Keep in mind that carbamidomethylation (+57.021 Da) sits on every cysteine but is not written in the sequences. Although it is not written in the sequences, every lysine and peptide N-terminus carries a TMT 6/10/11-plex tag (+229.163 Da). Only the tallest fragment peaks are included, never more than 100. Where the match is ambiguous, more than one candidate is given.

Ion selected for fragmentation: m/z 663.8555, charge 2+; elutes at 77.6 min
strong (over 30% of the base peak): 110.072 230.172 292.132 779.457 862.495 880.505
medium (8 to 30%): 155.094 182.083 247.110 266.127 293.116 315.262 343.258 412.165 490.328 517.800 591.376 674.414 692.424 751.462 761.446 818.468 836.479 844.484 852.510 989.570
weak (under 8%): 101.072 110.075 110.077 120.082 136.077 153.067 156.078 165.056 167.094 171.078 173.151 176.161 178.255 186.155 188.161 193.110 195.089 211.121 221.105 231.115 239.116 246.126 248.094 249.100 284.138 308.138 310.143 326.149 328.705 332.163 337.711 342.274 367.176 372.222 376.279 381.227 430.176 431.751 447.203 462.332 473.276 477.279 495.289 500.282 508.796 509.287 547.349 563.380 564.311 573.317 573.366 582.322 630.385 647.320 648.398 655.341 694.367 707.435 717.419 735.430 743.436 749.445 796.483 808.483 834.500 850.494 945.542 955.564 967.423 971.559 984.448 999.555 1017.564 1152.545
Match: IFTTSTHQY
Chance of being right: 0.99
Lower-ranked matches: none close
Error: +11.0 ppm | Matched intensity: 77% | Protein's organism: Desulfitobacterium hafniense | Measured neutral mass: 1325.696 Da | Termini: one end was not made by the enzyme | Residues whose order the peaks leave open: none
Assigned peaks: immonium H (110.072); b6-H2O (862.495); b6 (880.505); b5 (779.457); y2-H2O (292.132); intact tag (230.172); b5-H2O (761.446); b4 (692.424); b1 (343.258); b3 (591.376); a6 (852.510); b2 (490.328); y2-NH3 (293.116); a1 (315.262); internal-HQ (266.127); b4-H2O (674.414); a5 (751.462); y1 (182.083); a7 (989.570); p-NH3++ (655.341); y3 (447.203); b3-H2O (573.366); internal-TH (239.116); b7-H2O++ (500.282); b8++ (573.317); internal-TH-CO (211.121); immonium Y (136.077); y2 (310.143); immonium Q (101.072); b7 (1017.564); a3 (563.380); b7++ (509.287); a2 (462.332); internal-TH-H2O (221.105); b7-H2O (999.555); internal-THQ (367.176); immonium F (120.082); y8-NH3 (967.423); y3-NH3 (430.176); b8-H2O++ (564.311); internal-STH-H2O (308.138); y8 (984.448); internal-STH (326.149)

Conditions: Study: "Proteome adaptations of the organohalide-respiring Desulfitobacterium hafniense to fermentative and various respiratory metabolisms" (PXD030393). Sample species: Desulfitobacterium hafniense DCB-2. Conditions of this sample: strain: DCB-2; material: cells; extract: OFF-Gel peptide fraction; fraction: 09. Peptides were produced with trypsin as the protease. Precursors were fragmented using HCD; instrument: Orbitrap Fusion Lumos.